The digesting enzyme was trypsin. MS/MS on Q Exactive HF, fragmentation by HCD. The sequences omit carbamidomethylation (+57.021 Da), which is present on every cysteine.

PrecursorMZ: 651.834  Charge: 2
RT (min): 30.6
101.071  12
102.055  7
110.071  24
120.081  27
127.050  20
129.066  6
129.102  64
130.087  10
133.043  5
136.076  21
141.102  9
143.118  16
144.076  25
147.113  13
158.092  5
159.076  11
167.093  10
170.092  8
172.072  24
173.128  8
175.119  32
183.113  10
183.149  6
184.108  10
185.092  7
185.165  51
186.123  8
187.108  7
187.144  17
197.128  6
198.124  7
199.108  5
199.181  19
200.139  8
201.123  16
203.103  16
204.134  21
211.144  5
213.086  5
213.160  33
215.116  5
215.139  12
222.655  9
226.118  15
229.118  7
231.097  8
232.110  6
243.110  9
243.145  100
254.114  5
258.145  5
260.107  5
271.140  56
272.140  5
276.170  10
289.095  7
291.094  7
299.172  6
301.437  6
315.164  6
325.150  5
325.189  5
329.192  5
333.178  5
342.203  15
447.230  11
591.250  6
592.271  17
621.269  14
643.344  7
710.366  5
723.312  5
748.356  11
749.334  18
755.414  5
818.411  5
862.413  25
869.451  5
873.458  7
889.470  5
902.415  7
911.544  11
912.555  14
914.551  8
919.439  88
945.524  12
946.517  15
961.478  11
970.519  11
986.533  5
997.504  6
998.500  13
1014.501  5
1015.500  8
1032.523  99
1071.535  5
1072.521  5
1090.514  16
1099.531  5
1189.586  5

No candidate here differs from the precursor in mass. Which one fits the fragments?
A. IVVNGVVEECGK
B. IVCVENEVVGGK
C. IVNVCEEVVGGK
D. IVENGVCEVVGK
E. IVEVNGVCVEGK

E: IVEVNGVCVEGK.

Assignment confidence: fairly high, 90%
Fragment annotation: 102.055 imm(E); 129.102 y1-H2O; 130.087 y1-NH3; 133.043 imm(C(cam)); 147.113 y1; 185.165 a2; 186.123 y2-H2O; 187.108 y2-NH3; 204.134 y2; 213.160 b2; 315.164 y3-H2O; 333.178 y3; 342.203 b3; 592.271 y5; 748.356 y7; 862.413 y8; 961.478 y9; 970.519 b9; 1072.521 y10-H2O; 1090.514 y10; 1099.531 b10; 1189.586 y11